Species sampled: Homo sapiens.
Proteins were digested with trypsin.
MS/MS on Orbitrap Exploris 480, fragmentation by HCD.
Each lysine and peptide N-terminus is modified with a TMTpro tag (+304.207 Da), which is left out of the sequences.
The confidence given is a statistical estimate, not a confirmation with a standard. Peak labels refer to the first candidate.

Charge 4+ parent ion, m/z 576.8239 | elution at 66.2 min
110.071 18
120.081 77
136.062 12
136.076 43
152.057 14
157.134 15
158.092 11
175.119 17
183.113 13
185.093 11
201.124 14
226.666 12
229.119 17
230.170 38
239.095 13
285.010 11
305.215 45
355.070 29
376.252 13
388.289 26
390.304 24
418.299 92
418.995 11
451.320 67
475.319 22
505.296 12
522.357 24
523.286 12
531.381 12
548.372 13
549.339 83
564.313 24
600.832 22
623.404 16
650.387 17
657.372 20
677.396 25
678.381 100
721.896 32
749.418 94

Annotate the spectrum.
b3 (678.381), b4 (749.418), b1 (418.299), b2 (549.339), y1 (451.320), whole tag (305.215), imm Y (136.076), y9^2 (721.896), a1 (390.304), y2 (522.357), y7^2 (600.832), y8^2 (657.372), a3 (650.387), y3 (623.404)

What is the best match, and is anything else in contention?
IMEAIELYREETAK (near certain, 99%)

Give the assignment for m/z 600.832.
The ion at m/z 600.832 is y7^2, corresponding to the last 7 residues (YREETAK), charge 2+.